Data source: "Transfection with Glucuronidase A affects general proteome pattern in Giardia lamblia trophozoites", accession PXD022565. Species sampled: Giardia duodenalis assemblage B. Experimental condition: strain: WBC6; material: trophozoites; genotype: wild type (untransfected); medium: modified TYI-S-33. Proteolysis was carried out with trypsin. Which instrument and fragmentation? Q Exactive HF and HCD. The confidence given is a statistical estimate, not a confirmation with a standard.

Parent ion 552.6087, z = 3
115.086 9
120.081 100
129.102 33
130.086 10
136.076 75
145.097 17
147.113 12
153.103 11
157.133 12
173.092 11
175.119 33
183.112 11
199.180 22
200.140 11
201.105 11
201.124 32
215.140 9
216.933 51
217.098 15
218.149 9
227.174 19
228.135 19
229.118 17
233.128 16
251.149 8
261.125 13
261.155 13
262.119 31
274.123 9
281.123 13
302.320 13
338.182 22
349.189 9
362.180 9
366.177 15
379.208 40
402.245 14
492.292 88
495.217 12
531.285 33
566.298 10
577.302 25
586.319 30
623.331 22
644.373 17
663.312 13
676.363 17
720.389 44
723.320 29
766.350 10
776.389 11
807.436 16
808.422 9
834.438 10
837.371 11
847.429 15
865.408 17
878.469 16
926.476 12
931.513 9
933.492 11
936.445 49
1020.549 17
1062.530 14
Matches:
#1 VEDLHEVNPMLGFR (90%)
Elemental formula: C73H114N20O22S | Share of listed intensity explained: 39% | Bonds covered: 9 of 13 | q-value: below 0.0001 | Protein: Pyruvate, phosphate dikinase (QR46_0698, A0A132NZX6) | Residues: 661-674 | Measured neutral mass: 1654.804 Da | Order not shown by the fragments: V1-E2, D3-H5, G12-F13
Fragment annotation:
imm(F)	120.081
y(1)	175.119
a(2)	201.124
b(2)	229.118
y(3)-17	362.180
internal DLH	366.177
y(3)	379.208
y(4)	492.292
internal EDLH	495.217
y(5)	623.331
y(6)	720.389
b(6)	723.320
y(7)	834.438
y(8)	933.492
b(8)	936.445
y(9)	1062.530